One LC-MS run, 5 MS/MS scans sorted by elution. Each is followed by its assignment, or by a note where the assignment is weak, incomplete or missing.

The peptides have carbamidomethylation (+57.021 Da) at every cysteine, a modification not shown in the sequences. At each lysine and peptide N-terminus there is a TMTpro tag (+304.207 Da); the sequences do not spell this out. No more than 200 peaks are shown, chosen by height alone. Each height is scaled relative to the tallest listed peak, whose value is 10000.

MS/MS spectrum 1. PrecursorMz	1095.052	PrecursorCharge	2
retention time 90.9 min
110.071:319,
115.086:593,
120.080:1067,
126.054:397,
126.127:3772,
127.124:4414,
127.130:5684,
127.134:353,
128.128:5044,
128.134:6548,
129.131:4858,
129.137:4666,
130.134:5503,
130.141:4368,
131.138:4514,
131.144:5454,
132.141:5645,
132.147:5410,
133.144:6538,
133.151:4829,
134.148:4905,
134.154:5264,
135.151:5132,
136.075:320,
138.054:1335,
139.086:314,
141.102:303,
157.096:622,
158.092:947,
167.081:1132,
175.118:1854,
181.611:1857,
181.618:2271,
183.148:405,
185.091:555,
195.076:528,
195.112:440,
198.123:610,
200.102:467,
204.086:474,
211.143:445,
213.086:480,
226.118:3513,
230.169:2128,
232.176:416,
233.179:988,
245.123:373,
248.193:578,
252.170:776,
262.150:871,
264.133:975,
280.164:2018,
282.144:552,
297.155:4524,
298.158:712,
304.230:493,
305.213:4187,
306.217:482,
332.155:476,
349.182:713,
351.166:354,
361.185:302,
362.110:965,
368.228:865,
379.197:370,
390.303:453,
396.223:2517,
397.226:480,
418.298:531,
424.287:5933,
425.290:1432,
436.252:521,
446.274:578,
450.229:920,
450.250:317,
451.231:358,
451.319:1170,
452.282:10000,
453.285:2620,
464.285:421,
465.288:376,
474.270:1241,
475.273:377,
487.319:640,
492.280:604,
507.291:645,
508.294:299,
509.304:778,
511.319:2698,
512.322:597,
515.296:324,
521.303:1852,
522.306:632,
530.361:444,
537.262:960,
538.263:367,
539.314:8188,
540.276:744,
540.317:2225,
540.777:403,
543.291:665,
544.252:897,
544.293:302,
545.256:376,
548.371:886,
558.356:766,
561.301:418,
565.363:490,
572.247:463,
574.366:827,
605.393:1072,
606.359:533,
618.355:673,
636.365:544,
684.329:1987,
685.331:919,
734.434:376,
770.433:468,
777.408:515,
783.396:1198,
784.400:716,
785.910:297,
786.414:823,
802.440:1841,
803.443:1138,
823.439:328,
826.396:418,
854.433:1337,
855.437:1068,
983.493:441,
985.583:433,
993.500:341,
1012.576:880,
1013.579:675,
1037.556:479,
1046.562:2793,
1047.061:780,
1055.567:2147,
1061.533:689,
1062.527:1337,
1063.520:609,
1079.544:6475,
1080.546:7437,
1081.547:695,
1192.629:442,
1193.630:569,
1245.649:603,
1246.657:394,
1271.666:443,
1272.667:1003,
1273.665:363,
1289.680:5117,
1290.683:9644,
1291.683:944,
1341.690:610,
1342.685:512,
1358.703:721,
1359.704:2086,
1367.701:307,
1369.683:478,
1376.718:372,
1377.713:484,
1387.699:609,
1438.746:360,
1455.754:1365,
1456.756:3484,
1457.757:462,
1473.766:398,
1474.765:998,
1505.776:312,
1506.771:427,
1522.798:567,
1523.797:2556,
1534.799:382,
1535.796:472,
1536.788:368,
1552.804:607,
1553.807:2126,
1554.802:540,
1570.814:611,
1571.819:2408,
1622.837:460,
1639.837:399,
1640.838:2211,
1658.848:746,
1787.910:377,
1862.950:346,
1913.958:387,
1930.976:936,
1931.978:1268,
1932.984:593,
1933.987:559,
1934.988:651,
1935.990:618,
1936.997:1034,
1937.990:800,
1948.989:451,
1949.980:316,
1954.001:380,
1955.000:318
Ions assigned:
m/z 175.12: y1 +R
m/z 262.15: y2 +S
m/z 349.18: y3 +S
m/z 450.23: y4 +T
m/z 537.26: y5 +S
m/z 684.33: y6 +F
m/z 783.40: y7 +V
m/z 854.43: y8 +A
m/z 1079.54: y10 +PQ
m/z 540.28: y10(2+)
m/z 1192.63: y11 +L
m/z 1289.68: y12 +P
m/z 452.28: b1 +F
m/z 539.31: b2 +S
m/z 636.37: b3 +P
m/z 1505.78: b11
m/z 158.09: y1-NH3
m/z 245.12: y2-NH3
m/z 332.16: y3-NH3
m/z 1061.53: y10-H2O
m/z 1062.53: y10-NH3
m/z 1271.67: y12-H2O
m/z 1358.70: y13-H3PO4
m/z 1455.75: y14-H3PO4
m/z 1552.80: y15-H3PO4
m/z 1639.84: y16-H3PO4
m/z 521.30: b2-H2O
m/z 618.36: b3-H2O
m/z 802.44: b5-H3PO4
m/z 1012.58: b7-H3PO4
m/z 424.29: a1
m/z 511.32: a2
m/z 264.13: int. SPP-H2O
m/z 282.14: int. SPP
m/z 297.16: int. PQA
m/z 362.11: int. PPS(ph)
m/z 396.22: int. PQAV
m/z 436.25: int. PLPQ
m/z 507.29: int. PLPQA
m/z 543.29: int. PQAVF
m/z 572.25: int. PPS(ph)PL
m/z 606.36: int. PLPQAV
m/z 120.08: imm. F
m/z 305.21: intact tag
m/z 126.13: tag reporter
m/z 127.12: tag reporter
m/z 127.13: tag reporter
m/z 127.13: tag reporter
m/z 128.13: tag reporter
m/z 128.13: tag reporter
m/z 129.13: tag reporter
m/z 129.14: tag reporter
m/z 130.13: tag reporter
m/z 130.14: tag reporter
m/z 131.14: tag reporter
m/z 131.14: tag reporter
m/z 132.14: tag reporter
m/z 132.15: tag reporter
m/z 133.14: tag reporter
m/z 133.15: tag reporter
m/z 134.15: tag reporter
m/z 134.15: tag reporter
m/z 135.15: tag reporter
m/z 298.16: int. PQA M+1
m/z 306.22: intact tag M+1
m/z 397.23: int. PQAV M+1
m/z 425.29: a1 M+1
m/z 451.23: y4 M+1
m/z 453.29: b1 M+1
m/z 508.29: int. PLPQA M+1
m/z 512.32: a2 M+1
m/z 522.31: b2-H2O M+1
m/z 538.26: y5 M+1
m/z 540.32: b2 M+1
m/z 540.78: y10(2+) M+1
m/z 544.29: int. PQAVF M+1
m/z 685.33: y6 M+1
m/z 784.40: y7 M+1
m/z 803.44: b5-H3PO4 M+1
m/z 855.44: y8 M+1
m/z 1013.58: b7-H3PO4 M+1
m/z 1080.55: y10 M+1
m/z 1081.55: y10 M+2
m/z 1193.63: y11 M+1
m/z 1506.77: b11 M+1
Shortlist:
1. FSPPS(ph)PLPQAVFSTSSR [0.99]
Mods: phosphorylation on S5
Measured neutral mass: 2188.089 Da

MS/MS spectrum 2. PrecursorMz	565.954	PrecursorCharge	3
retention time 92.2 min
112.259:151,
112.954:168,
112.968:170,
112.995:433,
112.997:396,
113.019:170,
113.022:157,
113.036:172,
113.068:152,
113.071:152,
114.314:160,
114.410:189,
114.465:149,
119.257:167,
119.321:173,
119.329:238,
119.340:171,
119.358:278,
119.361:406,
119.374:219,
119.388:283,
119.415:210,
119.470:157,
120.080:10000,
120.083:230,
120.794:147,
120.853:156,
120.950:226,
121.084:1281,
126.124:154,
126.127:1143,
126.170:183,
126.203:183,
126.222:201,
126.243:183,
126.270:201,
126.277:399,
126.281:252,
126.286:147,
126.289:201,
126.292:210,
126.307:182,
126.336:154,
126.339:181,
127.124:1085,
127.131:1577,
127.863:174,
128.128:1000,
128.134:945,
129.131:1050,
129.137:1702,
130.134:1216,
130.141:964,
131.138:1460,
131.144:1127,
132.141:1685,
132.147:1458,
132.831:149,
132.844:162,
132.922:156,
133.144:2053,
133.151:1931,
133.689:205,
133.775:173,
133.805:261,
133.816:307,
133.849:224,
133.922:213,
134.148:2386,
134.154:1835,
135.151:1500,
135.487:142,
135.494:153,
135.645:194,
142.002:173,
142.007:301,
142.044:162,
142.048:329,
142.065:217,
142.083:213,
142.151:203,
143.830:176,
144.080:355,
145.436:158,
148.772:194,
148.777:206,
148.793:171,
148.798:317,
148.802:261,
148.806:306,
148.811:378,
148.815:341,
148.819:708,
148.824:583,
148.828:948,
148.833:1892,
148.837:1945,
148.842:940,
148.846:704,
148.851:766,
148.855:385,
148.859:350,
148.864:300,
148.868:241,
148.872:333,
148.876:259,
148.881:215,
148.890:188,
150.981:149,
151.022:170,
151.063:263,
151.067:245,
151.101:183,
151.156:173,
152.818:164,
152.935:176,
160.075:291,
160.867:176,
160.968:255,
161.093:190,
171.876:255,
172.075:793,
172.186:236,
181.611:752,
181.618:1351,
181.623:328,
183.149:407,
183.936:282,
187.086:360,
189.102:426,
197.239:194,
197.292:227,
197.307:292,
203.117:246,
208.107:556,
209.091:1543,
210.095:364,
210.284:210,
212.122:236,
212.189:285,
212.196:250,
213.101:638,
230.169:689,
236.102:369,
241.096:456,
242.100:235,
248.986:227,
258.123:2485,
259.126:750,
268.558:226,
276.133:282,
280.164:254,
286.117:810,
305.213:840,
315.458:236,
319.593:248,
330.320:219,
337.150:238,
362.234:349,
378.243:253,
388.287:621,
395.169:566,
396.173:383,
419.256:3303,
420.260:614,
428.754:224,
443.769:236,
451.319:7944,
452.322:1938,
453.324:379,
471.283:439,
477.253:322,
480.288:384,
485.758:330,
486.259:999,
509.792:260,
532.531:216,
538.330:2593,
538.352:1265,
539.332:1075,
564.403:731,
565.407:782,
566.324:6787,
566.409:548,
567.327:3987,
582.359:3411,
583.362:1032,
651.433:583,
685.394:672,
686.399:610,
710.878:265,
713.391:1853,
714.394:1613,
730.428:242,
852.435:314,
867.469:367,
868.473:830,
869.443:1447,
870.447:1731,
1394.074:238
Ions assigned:
m/z 451.32: y1 +K
m/z 582.36: y2 +M
m/z 362.23: b1 +G
m/z 419.26: b2 +G
m/z 713.39: b4 +FF
m/z 869.44: b6-H3PO4
m/z 538.33: a3
m/z 685.39: a4
m/z 120.08: imm. F
m/z 305.21: intact tag
m/z 126.12: tag reporter
m/z 126.13: tag reporter
m/z 127.12: tag reporter
m/z 127.13: tag reporter
m/z 128.13: tag reporter
m/z 128.13: tag reporter
m/z 129.13: tag reporter
m/z 129.14: tag reporter
m/z 130.13: tag reporter
m/z 130.14: tag reporter
m/z 131.14: tag reporter
m/z 131.14: tag reporter
m/z 132.14: tag reporter
m/z 132.15: tag reporter
m/z 133.14: tag reporter
m/z 133.15: tag reporter
m/z 134.15: tag reporter
m/z 134.15: tag reporter
m/z 135.15: tag reporter
m/z 420.26: b2 M+1
m/z 452.32: y1 M+1
m/z 453.32: y1 M+2
m/z 539.33: a3 M+1
m/z 583.36: y2 M+1
m/z 686.40: a4 M+1
m/z 714.39: b4 M+1
Shortlist:
1. GGFFS(ph)SFMK [0.50]
2. GGFFSS(ph)FMK [0.50]
Measured neutral mass: 1694.840 Da

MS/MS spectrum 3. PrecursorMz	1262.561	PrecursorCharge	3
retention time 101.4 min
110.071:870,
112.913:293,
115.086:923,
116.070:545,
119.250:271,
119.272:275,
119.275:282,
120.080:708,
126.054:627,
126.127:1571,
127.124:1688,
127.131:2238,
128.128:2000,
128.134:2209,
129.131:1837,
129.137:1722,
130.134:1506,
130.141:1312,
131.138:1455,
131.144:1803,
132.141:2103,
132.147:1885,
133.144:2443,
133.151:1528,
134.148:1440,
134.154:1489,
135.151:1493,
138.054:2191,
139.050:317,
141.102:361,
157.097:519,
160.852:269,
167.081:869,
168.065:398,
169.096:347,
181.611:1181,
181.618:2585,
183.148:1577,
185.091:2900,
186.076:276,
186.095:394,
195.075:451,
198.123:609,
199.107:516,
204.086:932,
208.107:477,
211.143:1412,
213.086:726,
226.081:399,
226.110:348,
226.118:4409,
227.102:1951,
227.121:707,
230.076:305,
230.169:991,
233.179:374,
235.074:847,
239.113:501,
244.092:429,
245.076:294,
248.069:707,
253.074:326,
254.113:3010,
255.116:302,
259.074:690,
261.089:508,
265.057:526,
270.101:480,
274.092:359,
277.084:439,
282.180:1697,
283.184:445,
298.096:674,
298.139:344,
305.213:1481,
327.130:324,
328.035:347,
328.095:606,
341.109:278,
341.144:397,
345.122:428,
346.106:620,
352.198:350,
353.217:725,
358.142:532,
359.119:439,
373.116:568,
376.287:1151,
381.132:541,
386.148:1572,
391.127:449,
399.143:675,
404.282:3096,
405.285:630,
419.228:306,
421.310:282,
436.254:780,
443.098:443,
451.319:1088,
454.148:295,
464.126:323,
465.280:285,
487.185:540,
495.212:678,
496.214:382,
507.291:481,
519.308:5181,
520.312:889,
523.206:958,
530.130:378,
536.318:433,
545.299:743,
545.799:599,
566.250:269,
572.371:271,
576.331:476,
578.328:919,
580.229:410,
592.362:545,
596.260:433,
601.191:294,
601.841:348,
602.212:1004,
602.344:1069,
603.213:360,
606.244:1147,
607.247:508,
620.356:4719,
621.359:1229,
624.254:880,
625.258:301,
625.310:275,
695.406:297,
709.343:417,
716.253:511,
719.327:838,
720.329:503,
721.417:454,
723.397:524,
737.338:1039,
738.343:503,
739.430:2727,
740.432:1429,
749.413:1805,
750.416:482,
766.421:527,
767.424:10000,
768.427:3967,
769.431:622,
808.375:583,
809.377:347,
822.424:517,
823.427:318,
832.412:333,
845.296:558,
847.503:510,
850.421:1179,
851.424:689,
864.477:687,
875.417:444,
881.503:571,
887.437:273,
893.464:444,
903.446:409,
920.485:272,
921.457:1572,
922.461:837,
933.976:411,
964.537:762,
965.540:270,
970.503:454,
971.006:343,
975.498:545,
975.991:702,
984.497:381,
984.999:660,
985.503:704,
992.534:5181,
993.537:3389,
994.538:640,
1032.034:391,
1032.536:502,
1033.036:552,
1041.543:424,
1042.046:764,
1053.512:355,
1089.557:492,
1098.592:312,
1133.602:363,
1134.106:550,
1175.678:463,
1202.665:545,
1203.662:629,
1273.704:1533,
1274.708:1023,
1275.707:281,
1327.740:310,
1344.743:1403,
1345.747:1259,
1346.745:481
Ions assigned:
m/z 116.07: y1 +P
m/z 443.10: y3 +CS(ph)
m/z 530.13: y4 +S
m/z 404.28: b1 +V
m/z 519.31: b2 +D
m/z 620.36: b3 +T
m/z 767.42: b4 +F
m/z 864.48: b5 +P
m/z 992.53: b6 +Q
m/z 1202.67: b8 +PL
m/z 1273.70: b9 +A
m/z 1344.74: b10 +A
m/z 933.98: b14(2+)
m/z 984.50: b15(2+) +T
m/z 185.09: y2-H3PO4
m/z 265.06: y2-H2O
m/z 345.12: y3-H3PO4
m/z 602.34: b3-H2O
m/z 749.41: b4-H2O
m/z 975.50: b6-NH3
m/z 1032.03: b16-H2O(2+)
m/z 376.29: a1
m/z 592.36: a3
m/z 739.43: a4
m/z 964.54: a6
m/z 282.18: int. PLA
m/z 298.14: int. APE
m/z 341.11: int. EDN-H2O
m/z 352.20: int. HTL
m/z 353.22: int. PLAA
m/z 358.14: int. PEM
m/z 359.12: int. EDN
m/z 373.12: int. NEM(ox)-H2O
m/z 381.13: int. CHT-H2O
m/z 386.15: int. PQC
m/z 391.13: int. NEM(ox)
m/z 399.14: int. CHT
m/z 436.25: int. PQPL
m/z 465.28: int. HTLL
m/z 487.19: int. PEME
m/z 507.29: int. PQPLA
m/z 523.21: int. PQCH
m/z 578.33: int. PQPLAA
m/z 602.21: int. PEMED
m/z 624.25: int. PQCHT
m/z 716.25: int. PEMEDN
m/z 737.34: int. PQCHTL
m/z 110.07: imm. H
m/z 120.08: imm. F
m/z 305.21: intact tag
m/z 126.13: tag reporter
m/z 127.12: tag reporter
m/z 127.13: tag reporter
m/z 128.13: tag reporter
m/z 128.13: tag reporter
m/z 129.13: tag reporter
m/z 129.14: tag reporter
m/z 130.13: tag reporter
m/z 130.14: tag reporter
m/z 131.14: tag reporter
m/z 131.14: tag reporter
m/z 132.14: tag reporter
m/z 132.15: tag reporter
m/z 133.14: tag reporter
m/z 133.15: tag reporter
m/z 134.15: tag reporter
m/z 134.15: tag reporter
m/z 135.15: tag reporter
m/z 186.10: y2-H3PO4 M+1
m/z 283.18: int. PLA M+1
m/z 405.29: b1 M+1
m/z 520.31: b2 M+1
m/z 603.21: int. PEMED M+1
m/z 621.36: b3 M+1
m/z 625.26: int. PQCHT M+1
m/z 738.34: int. PQCHTL M+1
m/z 740.43: a4 M+1
m/z 750.42: b4-H2O M+1
m/z 768.43: b4 M+1
m/z 769.43: b4 M+2
m/z 965.54: a6 M+1
m/z 985.00: b15(2+) M+1
m/z 985.50: b15(2+) M+2
m/z 993.54: b6 M+1
m/z 994.54: b6 M+2
m/z 1032.54: b16-H2O(2+) M+1
m/z 1033.04: b16-H2O(2+) M+2
m/z 1203.66: b8 M+1
m/z 1274.71: b9 M+1
m/z 1275.71: b9 M+2
m/z 1345.75: b10 M+1
m/z 1346.75: b10 M+2
Shortlist:
1. VDTFPQPLAAPQCHTLLAPEMEDNEM(ox)SCS(ph)P [0.40]
2. VDTFPQPLAAPQCHTLLAPEM(ox)EDNEMSCS(ph)P [0.30]
3. VDTFPQPLAAPQCHT(ph)LLAPEM(ox)EDNEMSCSP [0.15]
4. none of these [0.15]
Measured neutral mass: 3784.661 Da

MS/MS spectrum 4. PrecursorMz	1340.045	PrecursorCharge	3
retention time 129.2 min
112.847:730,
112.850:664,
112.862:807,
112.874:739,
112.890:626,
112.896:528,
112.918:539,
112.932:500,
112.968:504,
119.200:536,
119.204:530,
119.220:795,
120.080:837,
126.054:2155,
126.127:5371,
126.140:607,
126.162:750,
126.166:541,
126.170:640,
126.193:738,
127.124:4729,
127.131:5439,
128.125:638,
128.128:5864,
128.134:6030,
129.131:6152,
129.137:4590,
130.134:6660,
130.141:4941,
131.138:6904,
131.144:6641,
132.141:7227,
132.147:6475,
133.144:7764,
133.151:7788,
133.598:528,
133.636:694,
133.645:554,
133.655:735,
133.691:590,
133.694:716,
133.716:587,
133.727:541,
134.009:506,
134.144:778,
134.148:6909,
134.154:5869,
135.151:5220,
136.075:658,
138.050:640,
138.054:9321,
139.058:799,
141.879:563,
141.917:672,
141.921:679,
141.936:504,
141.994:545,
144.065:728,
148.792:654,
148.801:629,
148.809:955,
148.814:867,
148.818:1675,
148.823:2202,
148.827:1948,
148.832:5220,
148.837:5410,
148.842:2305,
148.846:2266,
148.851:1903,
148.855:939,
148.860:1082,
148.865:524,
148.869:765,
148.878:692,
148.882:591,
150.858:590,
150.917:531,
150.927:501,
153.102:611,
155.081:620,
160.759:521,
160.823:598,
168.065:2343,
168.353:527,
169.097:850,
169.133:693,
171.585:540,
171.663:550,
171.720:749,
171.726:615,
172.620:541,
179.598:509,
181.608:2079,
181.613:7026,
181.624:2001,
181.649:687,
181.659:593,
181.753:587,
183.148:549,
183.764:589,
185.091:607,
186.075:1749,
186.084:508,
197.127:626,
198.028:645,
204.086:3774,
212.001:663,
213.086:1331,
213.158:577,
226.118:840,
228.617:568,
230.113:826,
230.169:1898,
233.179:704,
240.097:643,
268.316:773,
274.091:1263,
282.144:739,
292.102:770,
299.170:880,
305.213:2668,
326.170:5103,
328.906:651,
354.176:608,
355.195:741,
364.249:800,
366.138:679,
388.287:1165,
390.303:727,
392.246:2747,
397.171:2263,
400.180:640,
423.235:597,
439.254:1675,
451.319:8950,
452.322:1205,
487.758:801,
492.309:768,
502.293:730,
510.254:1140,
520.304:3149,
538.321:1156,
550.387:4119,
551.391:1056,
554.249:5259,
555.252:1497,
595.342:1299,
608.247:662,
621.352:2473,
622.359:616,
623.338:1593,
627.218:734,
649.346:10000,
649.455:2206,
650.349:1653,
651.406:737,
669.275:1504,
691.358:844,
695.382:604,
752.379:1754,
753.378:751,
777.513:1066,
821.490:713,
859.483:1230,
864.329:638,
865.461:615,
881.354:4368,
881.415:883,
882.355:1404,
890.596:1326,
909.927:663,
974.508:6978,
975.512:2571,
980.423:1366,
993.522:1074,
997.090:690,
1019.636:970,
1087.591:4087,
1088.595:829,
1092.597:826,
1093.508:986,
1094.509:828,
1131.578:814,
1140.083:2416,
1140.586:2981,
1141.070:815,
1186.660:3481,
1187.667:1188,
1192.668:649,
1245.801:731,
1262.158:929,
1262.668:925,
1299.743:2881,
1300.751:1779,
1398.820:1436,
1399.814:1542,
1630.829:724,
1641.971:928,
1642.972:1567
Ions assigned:
m/z 451.32: y1 +K
m/z 550.39: y2 +V
m/z 649.46: y3 +V
m/z 777.51: y4 +Q
m/z 890.60: y5 +I
m/z 1019.64: y6 +E
m/z 1245.80: y8 +LI
m/z 1641.97: y12
m/z 821.49: y12(2+)
m/z 392.25: b1 +S
m/z 520.30: b2 +Q
m/z 649.35: b3 +E
m/z 859.48: b5 +PL
m/z 974.51: b6 +D
m/z 1087.59: b7 +L
m/z 1186.66: b8 +V
m/z 1299.74: b9 +L
m/z 1398.82: b10 +V
m/z 502.29: b2-H2O
m/z 1140.08: b18-H3PO4(2+)
m/z 364.25: a1
m/z 492.31: a2
m/z 621.35: a3
m/z 282.14: int. PPS
m/z 326.17: int. PLD
m/z 397.17: int. PPSD
m/z 439.25: int. PLDL
m/z 510.25: int. PPSDL
m/z 538.32: int. PLDLV
m/z 623.34: int. PPSDLI
m/z 651.41: int. PLDLVL
m/z 305.21: intact tag
m/z 126.13: tag reporter
m/z 127.12: tag reporter
m/z 127.13: tag reporter
m/z 128.13: tag reporter
m/z 128.13: tag reporter
m/z 128.13: tag reporter
m/z 129.13: tag reporter
m/z 129.14: tag reporter
m/z 130.13: tag reporter
m/z 130.14: tag reporter
m/z 131.14: tag reporter
m/z 131.14: tag reporter
m/z 132.14: tag reporter
m/z 132.15: tag reporter
m/z 133.14: tag reporter
m/z 133.15: tag reporter
m/z 134.14: tag reporter
m/z 134.15: tag reporter
m/z 134.15: tag reporter
m/z 135.15: tag reporter
m/z 452.32: y1 M+1
m/z 551.39: y2 M+1
m/z 622.36: a3 M+1
m/z 650.35: b3 M+1
m/z 975.51: b6 M+1
m/z 1088.60: b7 M+1
m/z 1140.59: b18-H3PO4(2+) M+1
m/z 1187.67: b8 M+1
m/z 1300.75: b9 M+1
m/z 1399.81: b10 M+1
m/z 1642.97: y12 M+1
Shortlist:
1. SQEPLDLVLVPDDCRPGT(ph)PPSDLIEIQVVK [0.99]
Mods: phosphorylation on T18
Measured neutral mass: 4017.113 Da

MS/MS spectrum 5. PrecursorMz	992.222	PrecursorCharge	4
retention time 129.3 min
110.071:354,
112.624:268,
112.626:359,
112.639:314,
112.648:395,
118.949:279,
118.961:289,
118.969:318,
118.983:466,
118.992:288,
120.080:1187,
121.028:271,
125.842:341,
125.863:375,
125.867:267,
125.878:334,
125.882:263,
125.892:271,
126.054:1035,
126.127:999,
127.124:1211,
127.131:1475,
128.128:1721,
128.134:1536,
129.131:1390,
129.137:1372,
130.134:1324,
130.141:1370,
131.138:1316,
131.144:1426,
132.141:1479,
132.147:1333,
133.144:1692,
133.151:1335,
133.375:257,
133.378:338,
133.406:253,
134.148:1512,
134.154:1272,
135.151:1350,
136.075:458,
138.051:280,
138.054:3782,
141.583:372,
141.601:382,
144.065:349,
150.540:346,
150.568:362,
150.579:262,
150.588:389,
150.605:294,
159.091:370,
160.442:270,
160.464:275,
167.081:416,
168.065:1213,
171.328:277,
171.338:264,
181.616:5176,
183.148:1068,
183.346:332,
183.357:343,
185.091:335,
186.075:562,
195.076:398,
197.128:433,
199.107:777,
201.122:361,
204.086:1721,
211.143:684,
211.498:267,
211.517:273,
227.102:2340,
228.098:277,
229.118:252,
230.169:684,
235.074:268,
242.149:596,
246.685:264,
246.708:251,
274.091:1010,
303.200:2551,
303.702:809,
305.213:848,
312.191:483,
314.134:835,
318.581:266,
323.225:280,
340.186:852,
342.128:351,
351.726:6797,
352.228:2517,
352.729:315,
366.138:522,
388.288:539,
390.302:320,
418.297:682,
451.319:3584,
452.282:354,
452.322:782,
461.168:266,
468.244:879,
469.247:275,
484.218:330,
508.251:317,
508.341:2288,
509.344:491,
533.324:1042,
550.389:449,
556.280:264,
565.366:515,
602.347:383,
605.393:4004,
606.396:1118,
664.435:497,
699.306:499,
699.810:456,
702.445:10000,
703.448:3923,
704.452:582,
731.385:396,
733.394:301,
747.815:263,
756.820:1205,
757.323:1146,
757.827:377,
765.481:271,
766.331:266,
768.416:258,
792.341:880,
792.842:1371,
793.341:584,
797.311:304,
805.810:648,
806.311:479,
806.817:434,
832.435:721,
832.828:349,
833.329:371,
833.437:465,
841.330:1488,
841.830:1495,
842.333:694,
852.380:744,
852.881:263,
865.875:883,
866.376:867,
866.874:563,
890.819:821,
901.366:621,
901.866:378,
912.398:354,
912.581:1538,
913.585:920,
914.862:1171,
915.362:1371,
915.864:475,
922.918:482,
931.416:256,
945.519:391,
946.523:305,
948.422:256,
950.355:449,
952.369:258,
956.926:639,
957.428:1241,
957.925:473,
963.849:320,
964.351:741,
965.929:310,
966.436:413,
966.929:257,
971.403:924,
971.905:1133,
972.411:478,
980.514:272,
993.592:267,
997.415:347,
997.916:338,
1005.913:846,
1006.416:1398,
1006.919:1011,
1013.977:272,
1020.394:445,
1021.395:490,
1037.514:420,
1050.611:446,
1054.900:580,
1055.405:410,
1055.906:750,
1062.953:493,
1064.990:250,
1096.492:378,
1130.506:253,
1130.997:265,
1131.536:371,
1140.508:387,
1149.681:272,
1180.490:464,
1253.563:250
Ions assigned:
m/z 451.32: y1 +K
m/z 508.34: y2 +G
m/z 605.39: y3 +P
m/z 303.20: y3(2+)
m/z 702.45: y4 +P
m/z 351.73: y4(2+)
m/z 912.58: y6 +PL
m/z 418.30: b1 +L
m/z 533.32: b2 +D
m/z 963.85: b13(2+)
m/z 1020.39: b14(2+) +L
m/z 602.35: b3-H3PO4
m/z 731.39: b4-H3PO4
m/z 832.44: b5-H3PO4
m/z 912.40: b5-H2O
m/z 805.81: b11-H3PO4(2+)
m/z 841.33: b12-H3PO4(2+)
m/z 914.86: b13-H3PO4(2+)
m/z 971.40: b14-H3PO4(2+)
m/z 1054.90: b15-H2O(2+)
m/z 390.30: a1
m/z 167.08: int. SP-H2O
m/z 183.15: int. LP-CO
m/z 185.09: int. SP
m/z 199.11: int. PE-CO
m/z 201.12: int. LS
m/z 211.14: int. LP
m/z 227.10: int. PE
m/z 235.07: int. M(ox)S
m/z 242.15: int. IQ
m/z 314.13: int. SPE
m/z 340.19: int. PEI
m/z 452.28: int. IQLP
m/z 461.17: int. M(ox)SPE
m/z 468.24: int. PEIQ
m/z 110.07: imm. H
m/z 120.08: imm. F
m/z 305.21: intact tag
m/z 126.13: tag reporter
m/z 127.12: tag reporter
m/z 127.13: tag reporter
m/z 128.13: tag reporter
m/z 128.13: tag reporter
m/z 129.13: tag reporter
m/z 129.14: tag reporter
m/z 130.13: tag reporter
m/z 130.14: tag reporter
m/z 131.14: tag reporter
m/z 131.14: tag reporter
m/z 132.14: tag reporter
m/z 132.15: tag reporter
m/z 133.14: tag reporter
m/z 133.15: tag reporter
m/z 134.15: tag reporter
m/z 134.15: tag reporter
m/z 135.15: tag reporter
m/z 303.70: y3(2+) M+1
m/z 352.23: y4(2+) M+1
m/z 352.73: y4(2+) M+2
m/z 452.32: y1 M+1
m/z 469.25: int. PEIQ M+1
m/z 509.34: y2 M+1
m/z 606.40: y3 M+1
m/z 703.45: y4 M+1
m/z 704.45: y4 M+2
m/z 806.31: b11-H3PO4(2+) M+1
m/z 806.82: b11-H3PO4(2+) M+2
m/z 833.44: b5-H3PO4 M+1
m/z 841.83: b12-H3PO4(2+) M+1
m/z 842.33: b12-H3PO4(2+) M+2
m/z 913.59: y6 M+1
m/z 915.36: b13-H3PO4(2+) M+1
m/z 915.86: b13-H3PO4(2+) M+2
m/z 971.91: b14-H3PO4(2+) M+1
m/z 972.41: b14-H3PO4(2+) M+2
m/z 1055.41: b15-H2O(2+) M+1
m/z 1055.91: b15-H2O(2+) M+2
Shortlist:
1. LDS(ph)ETES(ph)DHDDAFLSIM(ox)SPEIQLPLPPGK [0.85]
2. LDSET(ph)ES(ph)DHDDAFLSIM(ox)SPEIQLPLPPGK [0.05]
3. LDS(ph)ET(ph)ESDHDDAFLSIM(ox)SPEIQLPLPPGK [0.05]
Mods: phosphorylation on S3, phosphorylation on S7 and oxidation on M17
Measured neutral mass: 3964.859 Da

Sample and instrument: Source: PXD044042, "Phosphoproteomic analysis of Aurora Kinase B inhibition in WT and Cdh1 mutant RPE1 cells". The analysed material came from Homo sapiens. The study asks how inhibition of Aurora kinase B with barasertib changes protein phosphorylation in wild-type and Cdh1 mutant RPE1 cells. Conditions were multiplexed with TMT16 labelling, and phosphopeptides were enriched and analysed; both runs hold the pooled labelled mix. Sample conditions: strain: RPE1; material: cells; tmt mix: wild type and Cdh1 mutant, barasertib and untreated. The proteins had been digested by trypsin. Spectra were recorded on Orbitrap Eclipse using HCD fragmentation.